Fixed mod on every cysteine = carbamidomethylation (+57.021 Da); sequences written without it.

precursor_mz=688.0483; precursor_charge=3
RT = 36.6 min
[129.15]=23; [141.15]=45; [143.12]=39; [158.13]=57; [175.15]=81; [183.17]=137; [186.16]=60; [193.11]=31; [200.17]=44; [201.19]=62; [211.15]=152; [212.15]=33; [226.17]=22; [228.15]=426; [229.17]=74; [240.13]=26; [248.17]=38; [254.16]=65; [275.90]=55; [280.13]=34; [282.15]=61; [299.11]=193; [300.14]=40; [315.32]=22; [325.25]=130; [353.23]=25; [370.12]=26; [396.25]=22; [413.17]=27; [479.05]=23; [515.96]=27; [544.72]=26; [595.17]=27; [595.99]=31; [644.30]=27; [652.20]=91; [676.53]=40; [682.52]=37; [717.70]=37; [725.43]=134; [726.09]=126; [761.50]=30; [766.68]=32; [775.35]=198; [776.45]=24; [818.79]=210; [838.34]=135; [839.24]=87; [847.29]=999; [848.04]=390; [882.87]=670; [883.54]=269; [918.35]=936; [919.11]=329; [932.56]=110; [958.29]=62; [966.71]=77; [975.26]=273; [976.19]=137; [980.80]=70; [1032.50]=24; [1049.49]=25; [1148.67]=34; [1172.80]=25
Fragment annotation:
ion	m/z
y(1) +R	175.15
y(3) +HT	413.17
y(8)	932.56
y(11)++ +LTR	652.20
y(12)++ +F	725.43
y(13)++ +V	775.35
y(14)++ +S	818.79
y(15)++ +G	847.29
y(16)++ +A	882.87
y(17)++ +A	918.35
y(18)++ +N	975.26
b(2) +LN	228.15
b(3) +A	299.11
b(4) +A	370.12
y(1)-NH3	158.13
y(3)-NH3	396.25
b(2)-NH3	211.15
b(3)-NH3	282.15
b(4)-NH3	353.23
a(2)	200.17
y(15)-H2O++ or y(15)-NH3++	838.34
Proposed peptide: LNAAGSVFLTRPTLAHHTR
Confidence: secure, 99%
Alternatives: none found
Modified residues: none; Elemental formula: C91H148N30O25; Monoisotopic mass: 2061.1232 Da; Cleavages seen: 11 of 18; Order not shown by the fragments: L9-R11, P12-H16, H17-T18

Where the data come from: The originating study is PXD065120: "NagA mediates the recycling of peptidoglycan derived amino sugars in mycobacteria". Source organism: Mycolicibacterium smegmatis. Sample conditions: material: whole cells; medium: Middlebrook 7H9; time: mid-exponential phase (OD600 0.8); genotype: wild type. Digested with trypsin. Instrument used: Orbitrap Fusion. Low-resolution MS/MS; allow 0.5 m/z on fragment masses.